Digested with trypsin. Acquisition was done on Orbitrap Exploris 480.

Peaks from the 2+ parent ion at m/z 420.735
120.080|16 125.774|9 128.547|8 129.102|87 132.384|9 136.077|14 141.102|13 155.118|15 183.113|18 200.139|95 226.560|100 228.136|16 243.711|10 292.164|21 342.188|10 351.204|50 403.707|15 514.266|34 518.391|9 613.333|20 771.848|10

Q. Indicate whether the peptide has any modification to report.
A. No.

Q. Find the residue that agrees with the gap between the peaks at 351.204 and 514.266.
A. The step is 163.062; tyrosine (Y) has residue mass 163.063 and matches it.

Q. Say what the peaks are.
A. 351.204 y3 +KGF; 514.266 y4 +Y; 613.333 y5 +V; 228.136 b2 +NL; 200.139 a2; 292.164 YK internal; 120.080 imm(F); 136.077 imm(Y)

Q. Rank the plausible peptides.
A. NLVYKGF [0.90]

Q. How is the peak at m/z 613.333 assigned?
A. The signal at m/z 613.333 corresponds to y5, namely the last 5 residues (VYKGF), charge 1+.

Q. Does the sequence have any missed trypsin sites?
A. It contains 1, located after K5.

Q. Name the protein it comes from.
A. Thiamine ABC transporter substrate-binding protein (ENU12_00340, A0A7V4CLC8, Fervidobacterium pennivorans), residues 106 to 112; number of other genes with the same peptide: 2.